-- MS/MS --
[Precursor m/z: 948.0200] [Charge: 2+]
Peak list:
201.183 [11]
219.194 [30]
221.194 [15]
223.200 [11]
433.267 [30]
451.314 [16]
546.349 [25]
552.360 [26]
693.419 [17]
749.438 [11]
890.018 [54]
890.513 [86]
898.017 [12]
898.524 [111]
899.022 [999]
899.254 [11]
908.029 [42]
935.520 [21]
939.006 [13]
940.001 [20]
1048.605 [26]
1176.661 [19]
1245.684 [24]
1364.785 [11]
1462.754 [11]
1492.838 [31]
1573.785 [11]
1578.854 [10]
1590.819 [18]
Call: [iTRAQ8plex]-QIFNQIQS[Phospho]TK[iTRAQ8plex] 0.98
Modified residues: an iTRAQ 8-plex tag on the N-terminus, phosphorylation on S8 and an iTRAQ 8-plex tag on K10 | Backbone bonds with an ion: 8 of 9 | Measured neutral mass: 1894.025 Da
Annotated peaks:
m/z 433.267: b1
m/z 451.314: y1
m/z 546.349: b2
m/z 552.360: y2
m/z 693.419: b3
m/z 749.438: y4-H3PO4
m/z 899.022: prec-H3PO4²⁺
m/z 935.520: b5
m/z 939.006: prec-H2O²⁺
m/z 1048.605: b6
m/z 1176.661: b7
m/z 1245.684: b8-H3PO4
m/z 1364.785: y9-H3PO4
m/z 1462.754: y9

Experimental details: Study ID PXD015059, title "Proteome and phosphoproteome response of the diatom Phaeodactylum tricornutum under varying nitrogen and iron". The sample was sourced from Phaeodactylum tricornutum. Conditions of this sample: material: cells; fraction: fraction 1. Source instrument: LTQ Orbitrap Velos.